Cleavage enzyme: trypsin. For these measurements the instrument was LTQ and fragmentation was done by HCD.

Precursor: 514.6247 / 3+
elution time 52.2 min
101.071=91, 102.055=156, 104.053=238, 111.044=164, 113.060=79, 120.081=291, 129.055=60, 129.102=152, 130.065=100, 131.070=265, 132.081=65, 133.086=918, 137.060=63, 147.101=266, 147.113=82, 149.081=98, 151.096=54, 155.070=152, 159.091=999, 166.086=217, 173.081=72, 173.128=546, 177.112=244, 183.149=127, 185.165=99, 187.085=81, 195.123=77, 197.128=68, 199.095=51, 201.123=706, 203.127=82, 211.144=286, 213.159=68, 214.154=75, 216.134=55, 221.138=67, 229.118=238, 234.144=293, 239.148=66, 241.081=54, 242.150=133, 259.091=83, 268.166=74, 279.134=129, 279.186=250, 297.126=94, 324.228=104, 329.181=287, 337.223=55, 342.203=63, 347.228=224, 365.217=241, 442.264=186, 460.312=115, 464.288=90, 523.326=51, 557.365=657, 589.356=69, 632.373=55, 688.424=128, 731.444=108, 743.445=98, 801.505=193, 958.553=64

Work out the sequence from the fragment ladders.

The neutral mass is 1540.852 Da for the 3+ precursor at m/z 514.6247.

y series, read from the C-terminus, beginning at water plus a proton (19.018):
y1 147.113: +128.095 = K
y2 234.144: +87.031 = S
y3 347.228: +113.084 = L/I
y4 460.312: +113.084 = L/I
y5 557.365: +97.053 = P
y6 743.445: +186.080 = W
Subtracting the last y ion from MH+: 798.41 = an open gap

b ions in order from the N-terminus, measured from a proton (1.007):
b2 201.123: +200.116 = tentatively L/I + S, or T + V, order unknown
b3 329.181: +128.058 = Q
b4 442.264: +113.083 = L/I

Between the cleavages of b 442.264 and y 743.445, by the precursor mass: 357.16 = an open gap

Result: [200.116 Da]QL[357.16 Da]WPLLSK, incomplete where a mass is shown. L stands for leucine or isoleucine, which have the same mass.

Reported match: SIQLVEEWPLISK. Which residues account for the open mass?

200.116 Da is SI, whose residues add up to 200.116.
357.16 Da is VEE, whose residues add up to 357.154.
Peptide mass: 1540.850 Da (calculated).

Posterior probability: 99%
Annotated peaks: 147.11 -> y1 +K | 234.14 -> y2 +S | 347.23 -> y3 +I | 460.31 -> y4 +L | 557.37 -> y5 +P | 279.19 -> y5++ | 743.45 -> y6 +W | 201.12 -> b2 +SI | 329.18 -> b3 +Q | 442.26 -> b4 +L | 129.10 -> y1-H2O | 216.13 -> y2-H2O | 523.33 -> b5-H2O | 173.13 -> a2 | 324.23 -> internal PLI | 342.20 -> internal LVE | 101.07 -> immonium Q | 102.06 -> immonium E | 159.09 -> immonium W